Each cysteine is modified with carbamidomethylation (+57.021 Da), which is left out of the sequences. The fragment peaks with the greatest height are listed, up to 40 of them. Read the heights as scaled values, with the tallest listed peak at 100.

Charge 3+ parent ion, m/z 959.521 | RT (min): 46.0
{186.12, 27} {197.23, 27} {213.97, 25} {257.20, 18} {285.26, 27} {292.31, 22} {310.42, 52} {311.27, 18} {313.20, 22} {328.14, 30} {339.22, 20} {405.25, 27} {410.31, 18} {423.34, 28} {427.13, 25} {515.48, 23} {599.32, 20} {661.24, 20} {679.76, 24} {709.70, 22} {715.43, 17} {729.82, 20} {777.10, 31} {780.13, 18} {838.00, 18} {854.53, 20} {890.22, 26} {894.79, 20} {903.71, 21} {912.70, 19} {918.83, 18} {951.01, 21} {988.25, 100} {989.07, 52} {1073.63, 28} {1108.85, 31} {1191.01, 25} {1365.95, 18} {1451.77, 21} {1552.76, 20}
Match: AAVNAAYAGIPVIITSGYSAENIDKVLR [very likely, 90%]
Elemental formula: C129H210N34O40; Bond coverage: 7 of 27; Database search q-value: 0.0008; Neutral mass: 2875.541 Da; Residues the ladder does not order: A1-A5, A6-Y7, A8-I10, P11-V12, S16-D24, K25-R28
Identified fragments:
{186.12, 27}[none] {197.23, 27}[none] {213.97, 25}[none] {257.20, 18}[none] {285.26, 27}[none] {292.31, 22}[none] {310.42, 52}[none] {311.27, 18}[none] {313.20, 22}[none] {328.14, 30}[a4+] {339.22, 20}[b4-NH3+] {405.25, 27}[none] {410.31, 18}[b5-NH3+] {423.34, 28}[none] {427.13, 25}[b5+] {515.48, 23}[y4+] {599.32, 20}[none] {661.24, 20}[b7+] {679.76, 24}[none] {709.70, 22}[none] {715.43, 17}[b8-NH3+] {729.82, 20}[none] {777.10, 31}[y14++] {780.13, 18}[none] {838.00, 18}[none] {854.53, 20}[none] {890.22, 26}[y16++] {894.79, 20}[none] {903.71, 21}[none] {912.70, 19}[none] {918.83, 18}[none] {951.01, 21}[none] {988.25, 100}[y18++] {989.07, 52}[none] {1073.63, 28}[none] {1108.85, 31}[y21++] {1191.01, 25}[none] {1365.95, 18}[none] {1451.77, 21}[y13+] {1552.76, 20}[y14+]

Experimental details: Taxonomy: Arabidopsis thaliana. Proteolysis: trypsin. Mass spectrometer: Orbitrap Fusion. Low-resolution MS/MS; allow 0.5 m/z on fragment masses.